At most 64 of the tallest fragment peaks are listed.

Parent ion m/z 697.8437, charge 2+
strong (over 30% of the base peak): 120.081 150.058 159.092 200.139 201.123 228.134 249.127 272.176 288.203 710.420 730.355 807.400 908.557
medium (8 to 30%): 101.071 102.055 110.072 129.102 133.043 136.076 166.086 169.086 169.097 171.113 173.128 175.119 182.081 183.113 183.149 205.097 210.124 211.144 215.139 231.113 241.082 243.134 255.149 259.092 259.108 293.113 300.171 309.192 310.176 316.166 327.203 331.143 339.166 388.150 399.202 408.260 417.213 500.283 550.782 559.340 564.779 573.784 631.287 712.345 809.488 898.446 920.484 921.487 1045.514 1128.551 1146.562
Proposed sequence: LGC[+57.0215]GDKVPAFTVM (0.99)
Modified residues: carbamidomethylation on C3; Chemical formula: C61H99N15O18S2; Theoretical neutral mass: 1393.6734 Da; Bond coverage: 8 of 12; Peptide ends: one end was not made by the enzyme
Ions assigned: 120.081 imm(F), 133.043 imm(C(cam)), 150.058 y1, 171.113 b2, 249.127 y2, 316.166 internal PAF, 331.143 b3, 417.213 internal PAFT, 564.779 b11-H2O^2, 573.784 b11^2, 631.287 b6, 712.345 b7-H2O, 730.355 b7, 898.446 b9, 1045.514 b10, 1128.551 b11-H2O, 1146.562 b11

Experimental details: The sample comes from Legionella pneumophila. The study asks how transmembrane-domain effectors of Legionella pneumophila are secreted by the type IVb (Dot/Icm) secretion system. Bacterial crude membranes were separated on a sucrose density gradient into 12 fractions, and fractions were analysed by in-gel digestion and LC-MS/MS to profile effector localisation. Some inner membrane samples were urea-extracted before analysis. Digestion of the proteins employed trypsin. Fragmentation: HCD; instrument: Q Exactive.